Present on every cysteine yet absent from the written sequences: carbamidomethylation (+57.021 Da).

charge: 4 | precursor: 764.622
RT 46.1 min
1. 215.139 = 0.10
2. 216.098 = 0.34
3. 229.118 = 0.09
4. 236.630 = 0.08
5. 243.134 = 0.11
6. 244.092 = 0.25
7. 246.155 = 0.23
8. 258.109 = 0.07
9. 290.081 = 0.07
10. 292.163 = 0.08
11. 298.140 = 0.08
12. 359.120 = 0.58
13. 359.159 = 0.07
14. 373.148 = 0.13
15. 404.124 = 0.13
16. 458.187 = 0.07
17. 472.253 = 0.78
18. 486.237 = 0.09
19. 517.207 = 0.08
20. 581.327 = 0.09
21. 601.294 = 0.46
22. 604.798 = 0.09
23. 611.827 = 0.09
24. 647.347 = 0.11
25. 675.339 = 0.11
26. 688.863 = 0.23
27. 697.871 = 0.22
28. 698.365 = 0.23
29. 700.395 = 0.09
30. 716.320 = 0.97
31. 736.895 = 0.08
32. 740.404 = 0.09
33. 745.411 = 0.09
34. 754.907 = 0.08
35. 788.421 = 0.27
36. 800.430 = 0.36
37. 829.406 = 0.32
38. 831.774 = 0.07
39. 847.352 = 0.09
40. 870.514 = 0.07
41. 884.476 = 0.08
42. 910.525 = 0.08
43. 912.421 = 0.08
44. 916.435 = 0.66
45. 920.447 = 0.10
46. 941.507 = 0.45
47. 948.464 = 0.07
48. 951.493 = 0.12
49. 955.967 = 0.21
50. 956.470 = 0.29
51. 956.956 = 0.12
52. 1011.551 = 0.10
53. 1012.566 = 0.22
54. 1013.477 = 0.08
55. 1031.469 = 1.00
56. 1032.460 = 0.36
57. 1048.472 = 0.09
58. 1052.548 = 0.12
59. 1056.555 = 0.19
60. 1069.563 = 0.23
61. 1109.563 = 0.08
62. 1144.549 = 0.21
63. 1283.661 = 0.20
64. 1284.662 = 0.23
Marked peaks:
| m/z | ion |
|---|---|
| 215.139 | int TL |
| 216.098 | int EN-28 |
| 229.118 | int LD |
| 236.630 | y4(2+) |
| 244.092 | int EN |
| 246.155 | y2 |
| 290.081 | int CE |
| 292.163 | b2 |
| 298.140 | int PEA |
| 404.124 | int CEN |
| 472.253 | y4 |
| 486.237 | b4-17 |
| 517.207 | int LCEN |
| 601.294 | y5 |
| 611.827 | b10(2+) |
| 647.347 | b11(2+) |
| 675.339 | b17(3+) |
| 688.863 | b12-18(2+) |
| 697.871 | b12(2+) |
| 716.320 | y6 |
| 745.411 | b13-18(2+) |
| 829.406 | y7 |
| 916.435 | y8 |
| 955.967 | b16(2+) |
| 956.470 | b16(2+) isotope |
| 1031.469 | y9 |
| 1109.563 | b9 |
| 1144.549 | y10 |
Possible sequences:
#1 KYPNKYESVIATLCENLDSLDEPEAR isolated at M+1 (confidence 0.55)
#2 KYPNKYESVIATLCEN(deam)LDSLDEPEAR (confidence 0.35)
From protein: AP-1 complex subunit beta-1 (AP1B1, Q10567); Taxon: Homo sapiens

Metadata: Sample source (organism): Homo sapiens. Sample details: run type: fraction series; strain: MHCC97H; material: cells; health: hepatocellular carcinoma; method: Q Exactive, data-dependent LC-MS/MS; fraction: fraction 10. Fragmentation: HCD.